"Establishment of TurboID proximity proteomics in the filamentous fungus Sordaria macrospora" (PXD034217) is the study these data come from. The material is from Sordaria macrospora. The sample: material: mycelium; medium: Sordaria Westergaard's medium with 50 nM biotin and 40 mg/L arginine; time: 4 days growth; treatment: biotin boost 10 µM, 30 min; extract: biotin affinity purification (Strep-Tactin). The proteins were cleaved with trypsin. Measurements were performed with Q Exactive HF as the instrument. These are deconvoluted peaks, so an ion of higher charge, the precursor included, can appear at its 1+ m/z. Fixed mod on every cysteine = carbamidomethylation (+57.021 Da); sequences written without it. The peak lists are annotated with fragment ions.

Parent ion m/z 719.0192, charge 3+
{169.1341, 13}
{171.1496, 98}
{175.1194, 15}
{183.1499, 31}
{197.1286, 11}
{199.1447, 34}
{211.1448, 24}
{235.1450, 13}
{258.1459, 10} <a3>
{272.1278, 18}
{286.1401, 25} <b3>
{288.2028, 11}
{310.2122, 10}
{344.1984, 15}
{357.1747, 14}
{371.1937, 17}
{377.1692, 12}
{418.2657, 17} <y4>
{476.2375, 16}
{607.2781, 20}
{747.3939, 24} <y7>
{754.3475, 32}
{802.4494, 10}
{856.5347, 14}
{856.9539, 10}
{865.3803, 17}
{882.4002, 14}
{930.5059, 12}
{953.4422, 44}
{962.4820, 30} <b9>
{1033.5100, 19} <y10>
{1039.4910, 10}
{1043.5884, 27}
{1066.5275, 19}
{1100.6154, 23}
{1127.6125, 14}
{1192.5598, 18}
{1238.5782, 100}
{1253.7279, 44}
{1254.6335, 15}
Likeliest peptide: VADPVFIGYCASQDVDIGTK 0.90
PTMs: only the fixed ones; Elemental formula: C95H147N23O32S; Error: +2.5 ppm; Bonds covered: 5 of 19; Protein match: UDP-N-acetylglucosamine diphosphorylase (SMACR_12608, A0A8S9A7S6); Protein's organism: Sordaria macrospora